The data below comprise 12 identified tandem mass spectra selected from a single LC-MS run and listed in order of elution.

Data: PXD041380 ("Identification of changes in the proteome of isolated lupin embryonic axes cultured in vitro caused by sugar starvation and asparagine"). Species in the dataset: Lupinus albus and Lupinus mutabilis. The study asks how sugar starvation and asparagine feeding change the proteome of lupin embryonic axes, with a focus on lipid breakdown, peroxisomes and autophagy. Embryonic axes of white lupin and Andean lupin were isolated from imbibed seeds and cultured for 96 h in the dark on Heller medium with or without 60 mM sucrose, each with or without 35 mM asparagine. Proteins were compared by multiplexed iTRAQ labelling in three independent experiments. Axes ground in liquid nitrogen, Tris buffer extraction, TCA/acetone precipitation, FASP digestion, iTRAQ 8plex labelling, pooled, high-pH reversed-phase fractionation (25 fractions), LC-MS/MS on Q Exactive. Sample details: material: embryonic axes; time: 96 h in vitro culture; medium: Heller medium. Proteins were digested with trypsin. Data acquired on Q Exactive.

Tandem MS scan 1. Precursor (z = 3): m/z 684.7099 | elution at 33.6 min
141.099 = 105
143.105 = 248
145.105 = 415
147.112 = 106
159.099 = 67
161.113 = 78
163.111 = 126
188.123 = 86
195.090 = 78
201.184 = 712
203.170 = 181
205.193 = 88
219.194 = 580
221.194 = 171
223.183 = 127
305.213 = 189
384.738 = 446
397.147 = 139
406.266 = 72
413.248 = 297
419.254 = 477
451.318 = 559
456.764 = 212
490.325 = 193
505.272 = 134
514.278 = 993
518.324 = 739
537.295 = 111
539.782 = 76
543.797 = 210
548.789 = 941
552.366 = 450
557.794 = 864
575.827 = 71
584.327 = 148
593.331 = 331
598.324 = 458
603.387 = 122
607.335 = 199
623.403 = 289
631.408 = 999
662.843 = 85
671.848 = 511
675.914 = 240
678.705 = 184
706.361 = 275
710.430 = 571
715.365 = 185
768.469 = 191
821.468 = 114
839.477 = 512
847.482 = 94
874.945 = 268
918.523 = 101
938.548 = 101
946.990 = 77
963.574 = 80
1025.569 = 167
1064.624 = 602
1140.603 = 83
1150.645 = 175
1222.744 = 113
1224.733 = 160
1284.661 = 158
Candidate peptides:
1. (itraq8)-NVIHGSDSVESATK(itraq8) (prob. 0.99)
Mods: an iTRAQ 8-plex tag on the N-terminus and an iTRAQ 8-plex tag on K14 | Theoretical neutral mass: 2051.1109 Da | Stretches of unproven order: none
Marked peaks: whole tag (305.213) | b4^2+ (384.738) | internal-HGSD (397.147) | b5^2+ (413.248) | b1 (419.254) | y1 (451.318) | b6^2+ (456.764) | a2 (490.325) | b7-H2O^2+ (505.272) | b7^2+ (514.278) | b2 (518.324) | b8-H2O^2+ (548.789) | y2 (552.366) | b8^2+ (557.794) | b9-H2O^2+ (598.324) | y3 (623.403) | b3 (631.408) | b10-H2O^2+ (662.843) | b10^2+ (671.848) | precursor-H2O^3+ (678.705) | b11-H2O^2+ (706.361) | y4 (710.430) | b11^2+ (715.365) | b4 (768.469) | y5-H2O (821.468) | y5 (839.477) | y6 (938.548) | y7 (1025.569) | y8 (1140.603) | y10 (1284.661)

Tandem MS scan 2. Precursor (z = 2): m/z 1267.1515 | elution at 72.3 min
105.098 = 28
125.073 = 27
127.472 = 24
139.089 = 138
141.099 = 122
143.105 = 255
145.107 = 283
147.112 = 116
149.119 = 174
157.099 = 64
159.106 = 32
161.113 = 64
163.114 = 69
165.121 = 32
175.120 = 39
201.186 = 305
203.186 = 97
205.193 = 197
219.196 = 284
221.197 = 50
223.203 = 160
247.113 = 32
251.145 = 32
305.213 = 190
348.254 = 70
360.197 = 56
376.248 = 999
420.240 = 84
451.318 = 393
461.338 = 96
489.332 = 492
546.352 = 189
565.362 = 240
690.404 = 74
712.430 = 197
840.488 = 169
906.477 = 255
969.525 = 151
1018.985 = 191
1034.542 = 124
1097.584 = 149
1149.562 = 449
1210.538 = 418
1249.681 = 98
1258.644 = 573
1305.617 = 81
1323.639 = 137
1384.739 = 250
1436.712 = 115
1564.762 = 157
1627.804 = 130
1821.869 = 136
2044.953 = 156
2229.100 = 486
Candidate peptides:
1. (itraq8)-AIGSGSEGADSSLQEQFNK(itraq8) (prob. 0.99)
Mods: an iTRAQ 8-plex tag on the N-terminus and an iTRAQ 8-plex tag on K19 | Theoretical neutral mass: 2532.2917 Da | Stretches of unproven order: S4-G5, S6-E7, G8-A9
Marked peaks: whole tag (305.213) | a1 (348.254) | b1 (376.248) | y1 (451.318) | a2 (461.338) | b2 (489.332) | b3 (546.352) | y2 (565.362) | b5 (690.404) | y3 (712.430) | y4 (840.488) | b7 (906.477) | y5 (969.525) | b9 (1034.542) | y6 (1097.584) | b10 (1149.562) | precursor-NH3^2+ (1258.644) | b12-H2O (1305.617) | b12 (1323.639) | y9 (1384.739) | b13 (1436.712) | b14 (1564.762) | y12 (1627.804) | b16 (1821.869) | y17 (2044.953)

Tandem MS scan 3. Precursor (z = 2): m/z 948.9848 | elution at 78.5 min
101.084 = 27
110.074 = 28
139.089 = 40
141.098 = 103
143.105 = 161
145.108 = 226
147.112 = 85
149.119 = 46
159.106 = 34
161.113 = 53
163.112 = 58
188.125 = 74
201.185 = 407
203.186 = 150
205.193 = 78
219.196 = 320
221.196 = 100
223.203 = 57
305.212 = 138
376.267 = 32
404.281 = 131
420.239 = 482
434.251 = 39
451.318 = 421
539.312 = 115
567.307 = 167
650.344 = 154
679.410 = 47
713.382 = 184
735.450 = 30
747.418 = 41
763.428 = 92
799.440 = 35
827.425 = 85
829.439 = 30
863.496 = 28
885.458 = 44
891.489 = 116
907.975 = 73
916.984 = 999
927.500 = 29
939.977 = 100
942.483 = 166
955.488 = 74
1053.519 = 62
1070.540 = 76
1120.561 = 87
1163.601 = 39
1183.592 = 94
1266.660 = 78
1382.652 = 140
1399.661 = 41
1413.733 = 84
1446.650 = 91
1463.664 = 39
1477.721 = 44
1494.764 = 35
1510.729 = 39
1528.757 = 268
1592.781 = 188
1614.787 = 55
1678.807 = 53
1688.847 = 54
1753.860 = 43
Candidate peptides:
1. (itraq8)-DFM(ox)IQGGDFDK(itraq8) (prob. 0.99)
Mods: an iTRAQ 8-plex tag on the N-terminus, oxidation on M3 and an iTRAQ 8-plex tag on K11 | Theoretical neutral mass: 1895.9549 Da | Stretches of unproven order: M3-I4, G7-D10
Marked peaks: whole tag (305.212) | b1 (420.239) | y1 (451.318) | a2 (539.312) | b2 (567.307) | b3-CH4SO (650.344) | b4-CH4SO (763.428) | b4 (827.425) | y5 (885.458) | b5-CH4SO (891.489) | precursor-CH4SO^2+ (916.984) | precursor-H2O^2+ (939.977) | y6 (942.483) | b5 (955.488) | y7-NH3 (1053.519) | y7 (1070.540) | b8-CH4SO (1120.561) | y9-CH4SO (1266.660) | b10-CH4SO (1382.652) | y10-CH4SO (1413.733) | b10 (1446.650) | y10 (1477.721)

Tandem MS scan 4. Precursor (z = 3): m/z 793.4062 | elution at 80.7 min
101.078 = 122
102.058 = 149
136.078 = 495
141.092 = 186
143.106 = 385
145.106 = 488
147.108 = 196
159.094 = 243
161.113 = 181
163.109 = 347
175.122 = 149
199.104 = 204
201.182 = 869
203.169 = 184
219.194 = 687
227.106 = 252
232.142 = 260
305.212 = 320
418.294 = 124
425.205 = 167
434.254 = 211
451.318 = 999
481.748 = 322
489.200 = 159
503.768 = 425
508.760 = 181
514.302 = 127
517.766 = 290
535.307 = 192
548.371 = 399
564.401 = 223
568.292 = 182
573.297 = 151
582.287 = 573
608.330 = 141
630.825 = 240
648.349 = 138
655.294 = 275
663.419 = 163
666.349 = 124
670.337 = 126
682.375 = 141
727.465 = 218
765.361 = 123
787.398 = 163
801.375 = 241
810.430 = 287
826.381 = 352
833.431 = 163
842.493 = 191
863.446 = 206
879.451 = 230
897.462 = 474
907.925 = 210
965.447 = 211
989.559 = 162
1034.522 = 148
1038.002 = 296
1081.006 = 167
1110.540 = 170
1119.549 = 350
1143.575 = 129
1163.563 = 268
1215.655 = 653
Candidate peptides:
1. (itraq8)-TEFQSHEPEFDYLK(itraq8) (prob. 0.99)
Mods: an iTRAQ 8-plex tag on the N-terminus and an iTRAQ 8-plex tag on K14 | Theoretical neutral mass: 2377.2052 Da | Stretches of unproven order: T1-E2, P8-E9
Marked peaks: immonium Y (136.078) | whole tag (305.212) | y1 (451.318) | internal-PEFD (489.200) | b6-H2O^2+ (508.760) | b6^2+ (517.766) | b2 (535.307) | y2 (564.401) | b7^2+ (582.287) | y7^2+ (608.330) | b3 (682.375) | y3 (727.465) | precursor-H2O^3+ (787.398) | b4 (810.430) | b11^2+ (826.381) | y4 (842.493) | b5-H2O (879.451) | b5 (897.462) | y5 (989.559) | b6 (1034.522) | b7 (1163.563) | y7 (1215.655)

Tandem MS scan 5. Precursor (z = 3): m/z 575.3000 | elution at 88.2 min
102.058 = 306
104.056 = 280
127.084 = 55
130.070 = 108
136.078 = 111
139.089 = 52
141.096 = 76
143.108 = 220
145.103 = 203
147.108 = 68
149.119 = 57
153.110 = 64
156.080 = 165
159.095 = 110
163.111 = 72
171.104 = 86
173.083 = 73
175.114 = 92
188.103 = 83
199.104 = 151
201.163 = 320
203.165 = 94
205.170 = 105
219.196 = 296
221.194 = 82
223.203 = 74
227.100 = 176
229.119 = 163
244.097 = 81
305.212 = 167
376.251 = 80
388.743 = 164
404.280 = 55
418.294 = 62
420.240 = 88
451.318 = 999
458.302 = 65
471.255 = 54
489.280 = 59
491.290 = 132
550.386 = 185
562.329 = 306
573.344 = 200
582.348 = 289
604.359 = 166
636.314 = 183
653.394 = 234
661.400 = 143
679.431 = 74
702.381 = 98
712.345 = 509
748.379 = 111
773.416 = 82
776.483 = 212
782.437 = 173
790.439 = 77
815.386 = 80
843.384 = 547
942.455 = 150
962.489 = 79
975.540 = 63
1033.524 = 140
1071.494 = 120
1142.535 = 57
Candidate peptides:
1. (itraq8)-YDEMVEAMK(itraq8) (prob. 0.98)
Mods: an iTRAQ 8-plex tag on the N-terminus and an iTRAQ 8-plex tag on K9 | Theoretical neutral mass: 1722.8782 Da | Stretches of unproven order: Y1-E3
Marked peaks: whole tag (305.212) | y1 (451.318) | y3 (653.394) | b3 (712.345) | y4 (782.437) | a4 (815.386) | b4 (843.384) | b5 (942.455) | b6 (1071.494) | b7 (1142.535)

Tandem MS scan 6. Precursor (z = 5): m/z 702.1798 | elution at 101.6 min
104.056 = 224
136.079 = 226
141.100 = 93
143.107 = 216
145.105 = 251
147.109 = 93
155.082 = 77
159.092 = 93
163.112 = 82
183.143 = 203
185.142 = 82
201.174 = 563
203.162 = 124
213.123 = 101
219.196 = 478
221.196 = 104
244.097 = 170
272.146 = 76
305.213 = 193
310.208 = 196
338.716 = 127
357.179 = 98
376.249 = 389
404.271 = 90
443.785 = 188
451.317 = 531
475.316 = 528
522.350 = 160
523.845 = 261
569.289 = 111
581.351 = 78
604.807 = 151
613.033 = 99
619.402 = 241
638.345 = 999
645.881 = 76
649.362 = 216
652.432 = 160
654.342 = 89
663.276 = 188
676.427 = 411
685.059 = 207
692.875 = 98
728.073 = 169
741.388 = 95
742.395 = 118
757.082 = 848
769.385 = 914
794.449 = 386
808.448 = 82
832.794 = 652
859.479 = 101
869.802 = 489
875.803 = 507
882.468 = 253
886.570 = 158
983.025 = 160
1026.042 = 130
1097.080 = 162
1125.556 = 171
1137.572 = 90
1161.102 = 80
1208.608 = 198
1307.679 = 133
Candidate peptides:
1. (itraq8)-AFDMIQDISESENK(itraq8)EDYK(itraq8)K(itraq8) (prob. 0.99)
Mods: an iTRAQ 8-plex tag on the N-terminus, an iTRAQ 8-plex tag on K14, an iTRAQ 8-plex tag on K18 and an iTRAQ 8-plex tag on K19 | Theoretical neutral mass: 3505.8685 Da | Stretches of unproven order: F2-D3, Q6-D7, S11-E12, N13-K14, Y17-K18
Marked peaks: immonium Y (136.079) | whole tag (305.213) | internal-IQD (357.179) | b1 (376.249) | y1 (451.317) | y3^2+ (523.845) | y4^2+ (581.351) | y7^3+ (613.033) | b3 (638.345) | y5^2+ (645.881) | y9^3+ (685.059) | y10^3+ (728.073) | a4 (741.388) | y11^3+ (757.082) | b4 (769.385) | y14^3+ (875.803) | b5 (882.468) | b7 (1125.556)
Probably co-isolated: (itraq8)-AVPEGTYDAVIVDSSDPIGPAK(itraq8), 4+, precursor 703.13. Ions: b2 (475.316) | y4 (676.427) | b6 (859.479) | y6 (886.570) | b8 (1137.572) | b9 (1208.608) | b10 (1307.679)

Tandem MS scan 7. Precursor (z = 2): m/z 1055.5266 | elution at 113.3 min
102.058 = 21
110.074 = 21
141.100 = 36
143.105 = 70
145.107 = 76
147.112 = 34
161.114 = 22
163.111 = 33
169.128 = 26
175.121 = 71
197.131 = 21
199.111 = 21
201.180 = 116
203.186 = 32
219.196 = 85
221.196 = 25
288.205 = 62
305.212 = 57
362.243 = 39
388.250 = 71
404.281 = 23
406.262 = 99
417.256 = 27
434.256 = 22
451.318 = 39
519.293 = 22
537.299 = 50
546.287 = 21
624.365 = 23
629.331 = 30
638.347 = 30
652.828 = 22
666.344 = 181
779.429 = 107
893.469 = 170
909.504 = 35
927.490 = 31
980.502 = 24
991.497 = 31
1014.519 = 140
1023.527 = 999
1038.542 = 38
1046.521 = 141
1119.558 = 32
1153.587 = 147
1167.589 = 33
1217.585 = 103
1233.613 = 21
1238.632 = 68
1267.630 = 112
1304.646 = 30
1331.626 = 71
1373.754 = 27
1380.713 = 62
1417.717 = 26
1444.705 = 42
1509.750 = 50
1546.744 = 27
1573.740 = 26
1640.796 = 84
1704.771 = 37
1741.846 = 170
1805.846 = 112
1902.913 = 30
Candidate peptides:
1. (itraq8)-TMEINPENAIM(ox)EELR (prob. 0.99)
Mods: an iTRAQ 8-plex tag on the N-terminus and oxidation on M11 | Theoretical neutral mass: 2109.0389 Da | Stretches of unproven order: P6-E7
Marked peaks: y1 (175.121) | y2 (288.205) | whole tag (305.212) | b1 (406.262) | b2-H2O (519.293) | b2 (537.299) | y4 (546.287) | a3 (638.347) | b3 (666.344) | b4 (779.429) | b5 (893.469) | y8-CH4SO (927.490) | y8 (991.497) | precursor-CH4SO^2+ (1023.527) | precursor-H2O^2+ (1046.521) | b7 (1119.558) | y10-CH4SO (1153.587) | y10 (1217.585) | b8 (1233.613) | y11-CH4SO (1267.630) | b9 (1304.646) | y11 (1331.626) | y12-CH4SO (1380.713) | b10 (1417.717) | y12 (1444.705) | y13-CH4SO (1509.750) | b11-H2O (1546.744) | y13 (1573.740) | y14-CH4SO (1640.796) | y14 (1704.771) | b13-NH3 (1805.846)

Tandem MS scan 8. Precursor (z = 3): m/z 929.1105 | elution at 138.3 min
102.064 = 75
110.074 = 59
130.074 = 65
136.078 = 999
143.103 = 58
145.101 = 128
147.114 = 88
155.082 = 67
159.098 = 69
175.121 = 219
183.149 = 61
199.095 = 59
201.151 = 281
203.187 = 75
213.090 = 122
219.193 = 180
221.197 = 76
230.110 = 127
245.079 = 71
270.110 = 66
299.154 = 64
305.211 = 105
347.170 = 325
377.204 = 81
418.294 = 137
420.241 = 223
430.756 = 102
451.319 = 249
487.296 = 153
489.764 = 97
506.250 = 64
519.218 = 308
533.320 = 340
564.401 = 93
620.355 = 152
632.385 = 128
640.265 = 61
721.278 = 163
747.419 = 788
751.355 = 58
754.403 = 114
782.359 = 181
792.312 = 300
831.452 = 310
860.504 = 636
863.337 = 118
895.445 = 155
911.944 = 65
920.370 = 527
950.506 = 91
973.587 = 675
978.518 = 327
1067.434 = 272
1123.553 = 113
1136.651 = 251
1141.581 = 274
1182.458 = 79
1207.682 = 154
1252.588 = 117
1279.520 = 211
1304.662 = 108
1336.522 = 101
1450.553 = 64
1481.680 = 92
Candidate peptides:
1. (itraq8)-DLVNILYAENGPDFGAASDGDGDR (prob. 0.99)
Mods: an iTRAQ 8-plex tag on the N-terminus | Theoretical neutral mass: 2784.3145 Da | Stretches of unproven order: N4-N10, S18-D19, G20-D21, G22-D23
Marked peaks: immonium Y (136.078) | y1 (175.121) | internal-GPD (270.110) | whole tag (305.211) | y3 (347.170) | b1 (420.241) | y5 (519.218) | b2 (533.320) | b3 (632.385) | y13^2+ (640.265) | y7 (721.278) | y8 (792.312) | y9 (863.337) | y10 (920.370) | y11 (1067.434) | y12 (1182.458) | y13 (1279.520) | y14 (1336.522)

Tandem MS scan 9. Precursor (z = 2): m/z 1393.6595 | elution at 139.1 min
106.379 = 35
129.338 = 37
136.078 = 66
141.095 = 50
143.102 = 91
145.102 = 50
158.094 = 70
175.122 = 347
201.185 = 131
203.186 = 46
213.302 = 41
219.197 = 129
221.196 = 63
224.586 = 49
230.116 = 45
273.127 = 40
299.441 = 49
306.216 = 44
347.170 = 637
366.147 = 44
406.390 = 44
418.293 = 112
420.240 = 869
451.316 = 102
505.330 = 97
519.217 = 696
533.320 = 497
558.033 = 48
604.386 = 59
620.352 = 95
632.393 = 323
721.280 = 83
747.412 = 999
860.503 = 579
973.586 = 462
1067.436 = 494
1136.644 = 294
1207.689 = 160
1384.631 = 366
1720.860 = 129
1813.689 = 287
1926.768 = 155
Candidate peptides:
1. (itraq8)-DLVDILYAENGPDFGAASDGDGDR (prob. 0.99)
Mods: an iTRAQ 8-plex tag on the N-terminus | Theoretical neutral mass: 2785.2986 Da | Stretches of unproven order: E9-D13, F14-A17, S18-D19, G20-D21, G22-D23
Marked peaks: immonium Y (136.078) | y1-NH3 (158.094) | y1 (175.122) | internal-AAS (230.116) | y3 (347.170) | b1 (420.240) | a2 (505.330) | y5 (519.217) | b2 (533.320) | a3 (604.386) | b3 (632.393) | y7 (721.280) | b4 (747.412) | b5 (860.503) | b6 (973.586) | y11 (1067.436) | b7 (1136.644) | b8 (1207.689) | precursor-H2O^2+ (1384.631)

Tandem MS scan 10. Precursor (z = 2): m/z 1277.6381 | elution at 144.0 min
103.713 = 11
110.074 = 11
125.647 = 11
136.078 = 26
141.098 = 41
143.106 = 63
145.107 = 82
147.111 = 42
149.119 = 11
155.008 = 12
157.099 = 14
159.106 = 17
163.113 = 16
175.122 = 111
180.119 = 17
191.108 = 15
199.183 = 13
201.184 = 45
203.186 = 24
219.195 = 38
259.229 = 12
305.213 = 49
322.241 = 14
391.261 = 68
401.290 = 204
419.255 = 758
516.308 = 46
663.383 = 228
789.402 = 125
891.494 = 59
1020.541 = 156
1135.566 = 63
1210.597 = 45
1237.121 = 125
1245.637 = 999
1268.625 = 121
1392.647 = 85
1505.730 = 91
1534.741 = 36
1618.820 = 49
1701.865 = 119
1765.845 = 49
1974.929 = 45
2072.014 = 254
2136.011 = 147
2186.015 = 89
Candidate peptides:
1. (itraq8)-NPSADM(ox)LLQEDELDFDLIR (prob. 0.99)
Mods: an iTRAQ 8-plex tag on the N-terminus and oxidation on M6 | Theoretical neutral mass: 2553.2575 Da | Stretches of unproven order: S3-D5, Q9-E10, L13-D14, F15-D16
Marked peaks: y1 (175.122) | whole tag (305.213) | a1 (391.261) | y3 (401.290) | b1 (419.255) | b2 (516.308) | y5 (663.383) | b5 (789.402) | y7 (891.494) | y8 (1020.541) | y9 (1135.566) | precursor-CH4SO^2+ (1245.637) | precursor-H2O^2+ (1268.625) | y11 (1392.647) | y12 (1505.730) | b11 (1534.741) | y13 (1618.820) | y14-CH4SO (1701.865) | y14 (1765.845) | y18-CH4SO (2072.014) | y18 (2136.011)

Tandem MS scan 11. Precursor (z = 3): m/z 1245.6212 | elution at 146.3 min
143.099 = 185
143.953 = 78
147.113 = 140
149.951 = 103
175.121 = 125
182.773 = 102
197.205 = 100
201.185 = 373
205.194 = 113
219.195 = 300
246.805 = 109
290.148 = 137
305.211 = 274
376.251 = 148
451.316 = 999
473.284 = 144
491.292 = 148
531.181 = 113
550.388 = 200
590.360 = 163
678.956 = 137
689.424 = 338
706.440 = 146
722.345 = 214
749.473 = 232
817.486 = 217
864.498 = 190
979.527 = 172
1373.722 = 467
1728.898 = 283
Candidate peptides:
1. (itraq8)-WVVQGAVDVDIGANPSAEGGEDEGVDDQAVK(itraq8) (prob. 0.90)
Mods: an iTRAQ 8-plex tag on the N-terminus and an iTRAQ 8-plex tag on K31 | Theoretical neutral mass: 3733.8533 Da | Stretches of unproven order: G5-D10, I11-N14, P15-V25, Q28-A29
Marked peaks: whole tag (305.211) | y1 (451.316) | b1 (491.292) | y2 (550.388) | b2 (590.360) | b3 (689.424) | y4 (749.473) | b4 (817.486) | y5 (864.498) | y6 (979.527) | b10 (1373.722) | b14 (1728.898)

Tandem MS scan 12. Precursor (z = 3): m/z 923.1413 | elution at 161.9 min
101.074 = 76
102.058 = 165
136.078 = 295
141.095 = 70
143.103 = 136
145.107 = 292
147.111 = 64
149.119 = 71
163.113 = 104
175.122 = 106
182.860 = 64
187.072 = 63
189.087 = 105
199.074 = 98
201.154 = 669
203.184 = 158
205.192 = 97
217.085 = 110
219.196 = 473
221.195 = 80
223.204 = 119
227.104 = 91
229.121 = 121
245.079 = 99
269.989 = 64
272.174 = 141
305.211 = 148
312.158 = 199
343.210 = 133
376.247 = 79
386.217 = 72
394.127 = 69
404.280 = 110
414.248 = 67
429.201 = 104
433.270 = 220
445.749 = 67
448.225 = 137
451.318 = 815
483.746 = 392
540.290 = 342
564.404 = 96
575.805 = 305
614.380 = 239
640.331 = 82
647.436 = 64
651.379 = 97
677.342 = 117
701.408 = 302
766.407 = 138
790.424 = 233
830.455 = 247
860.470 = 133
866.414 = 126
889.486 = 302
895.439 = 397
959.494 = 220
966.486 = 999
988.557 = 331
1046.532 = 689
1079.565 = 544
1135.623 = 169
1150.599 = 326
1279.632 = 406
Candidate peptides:
1. (itraq8)-QAFDEAIAELDTLSEESYK(itraq8) (prob. 0.99)
Mods: an iTRAQ 8-plex tag on the N-terminus and an iTRAQ 8-plex tag on K19 | Theoretical neutral mass: 2766.4061 Da | Stretches of unproven order: A2-F3, L10-L13
Marked peaks: immonium Y (136.078) | whole tag (305.211) | b1 (433.270) | y1 (451.318) | y2 (614.380) | b3 (651.379) | y3 (701.408) | b4 (766.407) | y4 (830.455) | b5 (895.439) | y5 (959.494) | b6 (966.486) | y6 (1046.532) | b7 (1079.565) | b8 (1150.599) | b9 (1279.632)